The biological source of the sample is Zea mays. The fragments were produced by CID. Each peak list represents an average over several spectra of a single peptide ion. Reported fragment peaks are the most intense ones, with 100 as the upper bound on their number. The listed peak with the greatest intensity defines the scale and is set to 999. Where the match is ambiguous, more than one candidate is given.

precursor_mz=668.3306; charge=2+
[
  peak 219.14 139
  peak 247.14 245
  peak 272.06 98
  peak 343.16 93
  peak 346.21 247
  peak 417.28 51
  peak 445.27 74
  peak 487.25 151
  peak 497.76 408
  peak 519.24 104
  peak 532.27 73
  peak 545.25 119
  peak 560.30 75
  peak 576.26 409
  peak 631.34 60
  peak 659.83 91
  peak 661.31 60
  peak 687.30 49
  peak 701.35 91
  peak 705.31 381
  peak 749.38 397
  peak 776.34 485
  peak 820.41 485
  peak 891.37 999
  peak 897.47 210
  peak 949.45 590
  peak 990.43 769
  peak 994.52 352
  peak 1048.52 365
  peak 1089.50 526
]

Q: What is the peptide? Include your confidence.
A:
- FVVVDAEGGGETR | very high

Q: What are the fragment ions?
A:
y5: 519.24
y6: 576.26
y7: 705.31
y8: 776.34
y9: 891.37
y10: 990.43
y11: 1089.50
y11^2+: 545.25
b2: 247.14
b3: 346.21
b4: 445.27
b5: 560.30
b6: 631.34
y7-18: 687.30
a2: 219.14
a4: 417.28

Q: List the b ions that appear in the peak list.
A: b2, b3, b4, b5 and b6.